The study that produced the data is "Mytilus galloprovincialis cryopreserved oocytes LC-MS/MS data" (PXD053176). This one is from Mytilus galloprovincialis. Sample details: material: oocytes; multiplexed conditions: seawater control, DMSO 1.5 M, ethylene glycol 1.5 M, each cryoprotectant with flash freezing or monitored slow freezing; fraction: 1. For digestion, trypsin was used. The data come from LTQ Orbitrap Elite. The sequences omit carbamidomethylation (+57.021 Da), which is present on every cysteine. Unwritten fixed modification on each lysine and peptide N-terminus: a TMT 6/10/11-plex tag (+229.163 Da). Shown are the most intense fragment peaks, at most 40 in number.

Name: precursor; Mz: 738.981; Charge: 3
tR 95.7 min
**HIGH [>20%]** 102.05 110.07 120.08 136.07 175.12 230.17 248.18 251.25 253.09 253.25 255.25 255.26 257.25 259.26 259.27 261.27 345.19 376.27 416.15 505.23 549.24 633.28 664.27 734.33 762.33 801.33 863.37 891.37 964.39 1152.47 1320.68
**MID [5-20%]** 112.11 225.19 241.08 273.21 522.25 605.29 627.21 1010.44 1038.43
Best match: N(deam)CQEEFNVYHDCVDR (confident, 99%)
Chemical formula: C89[13C]4H136N25[15N]O33S2
Calculated monoisotopic mass: 2213.9309 Da
Share of listed intensity explained: 62%
Protein match: NADH dehydrogenase (Ubiquinone) 1 alpha subcomplex subunit 8 (MGAL_10B040702, A0A8B6DFL9)
Location: 34-48
Observed mass: 2213.921 Da
Peak identities: 230.17 whole tag | 175.12 y1 | 120.08 immonium F | 891.37 b5 | 345.19 b1 | 549.24 y4 | 633.28 b3 | 762.33 b4 | 801.33 y6 | 505.23 b2 | 110.07 immonium H | 664.27 y5 | 964.39 y7 | 136.07 immonium Y | 1152.47 b7 | 253.09 internal-HD | 863.37 a5 | 416.15 internal-YHD | 734.33 a4 | 102.05 immonium E | 605.29 a3 | 1038.43 b6 | 1010.44 a6